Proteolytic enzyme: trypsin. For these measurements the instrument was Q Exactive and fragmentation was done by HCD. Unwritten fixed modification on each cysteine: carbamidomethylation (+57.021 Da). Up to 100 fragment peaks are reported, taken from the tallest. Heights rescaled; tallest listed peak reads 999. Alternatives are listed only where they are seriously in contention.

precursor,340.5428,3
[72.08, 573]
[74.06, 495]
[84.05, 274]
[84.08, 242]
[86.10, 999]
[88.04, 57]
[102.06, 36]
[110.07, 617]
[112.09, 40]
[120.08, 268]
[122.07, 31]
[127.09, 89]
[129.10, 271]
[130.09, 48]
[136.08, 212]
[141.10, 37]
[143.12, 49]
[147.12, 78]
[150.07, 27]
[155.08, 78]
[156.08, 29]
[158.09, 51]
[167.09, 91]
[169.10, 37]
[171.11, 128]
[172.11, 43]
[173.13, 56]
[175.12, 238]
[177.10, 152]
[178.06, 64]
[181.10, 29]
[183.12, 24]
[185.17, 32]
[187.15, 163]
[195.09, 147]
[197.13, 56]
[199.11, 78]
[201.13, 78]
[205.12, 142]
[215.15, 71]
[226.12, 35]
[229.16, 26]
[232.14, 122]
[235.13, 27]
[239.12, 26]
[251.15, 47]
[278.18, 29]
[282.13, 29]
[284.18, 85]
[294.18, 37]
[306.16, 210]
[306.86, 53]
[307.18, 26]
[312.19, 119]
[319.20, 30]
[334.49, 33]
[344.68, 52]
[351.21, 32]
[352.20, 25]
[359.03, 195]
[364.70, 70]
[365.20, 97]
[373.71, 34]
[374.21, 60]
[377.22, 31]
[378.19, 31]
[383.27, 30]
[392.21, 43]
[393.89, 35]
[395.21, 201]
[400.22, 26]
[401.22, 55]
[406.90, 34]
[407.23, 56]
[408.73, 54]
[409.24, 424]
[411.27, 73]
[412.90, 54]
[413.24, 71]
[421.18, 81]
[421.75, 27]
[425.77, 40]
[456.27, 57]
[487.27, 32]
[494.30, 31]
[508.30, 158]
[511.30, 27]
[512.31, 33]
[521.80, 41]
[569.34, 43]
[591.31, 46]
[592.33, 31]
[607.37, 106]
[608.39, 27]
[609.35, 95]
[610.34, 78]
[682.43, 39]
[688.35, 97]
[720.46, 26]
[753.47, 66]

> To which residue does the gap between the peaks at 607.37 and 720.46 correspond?
The gap amounts to 113.09; the matching residue is leucine or isoleucine (L/I) at residue mass 113.08.

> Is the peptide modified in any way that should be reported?
Nope.

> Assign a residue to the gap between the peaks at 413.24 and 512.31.
Delta = 99.07; match: valine (V) (residue mass 99.07).

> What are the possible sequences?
{"TPTLVVPHR": 0.98}

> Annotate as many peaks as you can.
72.08 immonium V; 74.06 a1; 86.10 immonium L/I; 110.07 immonium H; 112.09 immonium R-NH3; 158.09 y1-NH3; 171.11 a2; 175.12 y1; 181.10 b2-H2O; 197.13 internal VP; 199.11 b2; 205.12 y3^2+; 306.86 y8^3+; 392.21 y3-NH3; 409.24 y3; 413.24 b4; 494.30 b5-H2O; 508.30 y4; 512.31 b5; 607.37 y5; 720.46 y6